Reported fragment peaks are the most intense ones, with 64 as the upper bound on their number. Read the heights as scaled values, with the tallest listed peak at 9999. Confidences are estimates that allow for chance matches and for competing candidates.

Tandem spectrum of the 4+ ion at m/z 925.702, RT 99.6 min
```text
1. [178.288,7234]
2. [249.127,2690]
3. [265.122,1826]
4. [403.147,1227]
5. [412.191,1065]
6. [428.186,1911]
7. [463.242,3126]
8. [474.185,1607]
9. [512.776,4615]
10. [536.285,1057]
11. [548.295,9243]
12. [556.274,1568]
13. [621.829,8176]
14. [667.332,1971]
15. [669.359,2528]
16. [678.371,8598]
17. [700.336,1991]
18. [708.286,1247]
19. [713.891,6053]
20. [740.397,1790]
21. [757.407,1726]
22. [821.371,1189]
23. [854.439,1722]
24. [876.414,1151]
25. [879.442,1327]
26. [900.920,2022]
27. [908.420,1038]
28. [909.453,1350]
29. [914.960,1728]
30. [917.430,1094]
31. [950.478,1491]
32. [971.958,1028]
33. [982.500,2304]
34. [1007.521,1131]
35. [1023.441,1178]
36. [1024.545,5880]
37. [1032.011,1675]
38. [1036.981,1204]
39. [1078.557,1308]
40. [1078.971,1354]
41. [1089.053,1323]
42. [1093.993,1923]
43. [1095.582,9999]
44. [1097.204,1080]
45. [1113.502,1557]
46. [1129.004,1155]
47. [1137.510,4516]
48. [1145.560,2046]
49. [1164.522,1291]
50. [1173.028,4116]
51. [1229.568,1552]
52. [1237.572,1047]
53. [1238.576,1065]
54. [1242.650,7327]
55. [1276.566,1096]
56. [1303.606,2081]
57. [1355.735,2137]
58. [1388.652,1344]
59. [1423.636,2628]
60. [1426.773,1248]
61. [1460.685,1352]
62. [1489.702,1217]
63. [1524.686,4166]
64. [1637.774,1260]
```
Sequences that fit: {"LGGAQEIANAVAFLASDEAAYITGETLHVNGGMYM(+15.99)V": "moderate", "LGGAQEIANAVAFLASDEAAYITGETLHVNGGM(+15.99)YMV": "very weak"}
Taxon: Escherichia coli
Precursor neutral mass: 3698.779 Da
Interpreted peaks for the first candidate: [(1095.582, "b12"), (1242.650, "b13"), (1024.545, "b11"), (1137.510, "y21 2+"), (1524.686, "y14"), (1173.028, "y22 2+"), (1423.636, "y13"), (669.359, "b7"), (1355.735, "b14"), (900.920, "y16 2+"), (1093.993, "y20 2+"), (428.186, "y3"), (265.122, "y2"), (740.397, "b8"), (854.439, "b9"), (556.274, "b6"), (1229.568, "y23 2+"), (1460.685, "y14-CH4SO"), (1078.557, "b12-NH3"), (1164.522, "y22-NH3 2+"), (1637.774, "y15"), (1426.773, "b15"), (403.147, "int ASDE"), (1023.441, "y9"), (1129.004, "y21-NH3 2+"), (1007.521, "b11-NH3"), (1238.576, "y11 13C"), (1237.572, "y11"), (971.958, "y18 2+")]

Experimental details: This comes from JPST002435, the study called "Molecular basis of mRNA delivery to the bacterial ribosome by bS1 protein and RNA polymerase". Sample species: Escherichia coli. Whole-cell cross-linking of E. coli, RpoB pull-down, digestion, peptide size-exclusion chromatography fractionation; LC-MS/MS on Orbitrap Fusion Lumos. Experimental condition: fraction: peptide SEC fraction 5. The sample was digested using trypsin. The measurements used Orbitrap Fusion Lumos as the mass spectrometer and HCD for fragmentation.